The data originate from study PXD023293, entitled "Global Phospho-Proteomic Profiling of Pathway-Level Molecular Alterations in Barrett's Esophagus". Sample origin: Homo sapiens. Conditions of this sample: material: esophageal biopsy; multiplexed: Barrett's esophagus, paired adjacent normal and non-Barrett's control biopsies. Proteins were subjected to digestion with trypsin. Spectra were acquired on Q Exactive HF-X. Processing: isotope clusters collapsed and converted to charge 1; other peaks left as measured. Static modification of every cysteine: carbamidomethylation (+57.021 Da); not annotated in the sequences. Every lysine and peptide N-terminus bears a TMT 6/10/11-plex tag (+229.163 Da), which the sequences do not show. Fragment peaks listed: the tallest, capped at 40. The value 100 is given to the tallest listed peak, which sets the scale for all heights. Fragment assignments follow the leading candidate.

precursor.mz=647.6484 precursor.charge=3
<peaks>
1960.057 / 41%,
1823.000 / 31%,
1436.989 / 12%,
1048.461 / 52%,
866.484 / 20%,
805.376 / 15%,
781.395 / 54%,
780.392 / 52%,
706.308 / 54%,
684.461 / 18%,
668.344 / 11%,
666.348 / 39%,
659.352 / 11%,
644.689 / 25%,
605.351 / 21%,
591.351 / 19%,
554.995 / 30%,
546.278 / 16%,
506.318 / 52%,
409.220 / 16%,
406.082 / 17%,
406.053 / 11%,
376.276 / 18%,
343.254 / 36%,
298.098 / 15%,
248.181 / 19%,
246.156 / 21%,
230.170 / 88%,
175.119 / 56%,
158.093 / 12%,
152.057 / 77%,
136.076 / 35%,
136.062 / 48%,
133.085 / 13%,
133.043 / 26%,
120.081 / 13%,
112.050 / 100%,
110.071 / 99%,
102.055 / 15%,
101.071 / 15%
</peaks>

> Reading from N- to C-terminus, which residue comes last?
R, arginine.

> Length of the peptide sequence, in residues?
13 residues long.

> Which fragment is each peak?
175.119 [y1 +R] | 246.156 [y2 +A] | 409.220 [y3 +Y] | 546.278 [y4 +H] | 706.308 [y5 +C] | 805.376 [y6 +V] | 1048.461 [y8 +NE] | 343.254 [b1 +I] | 506.318 [b2 +Y] | 666.348 [b3 +C] | 780.392 [b4 +N] | 158.093 [y1-NH3] | 298.098 [int CH] | 102.055 [immonium E] | 110.071 [immonium H] | 133.043 [immonium C(cam)] | 136.076 [immonium Y] | 230.170 [cleaved tag]

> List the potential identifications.
IYCNINEVCHYAR
Posterior probability: 99%

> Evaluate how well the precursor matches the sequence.
Calculated m/z 647.6485 implies an error of -0.1 ppm.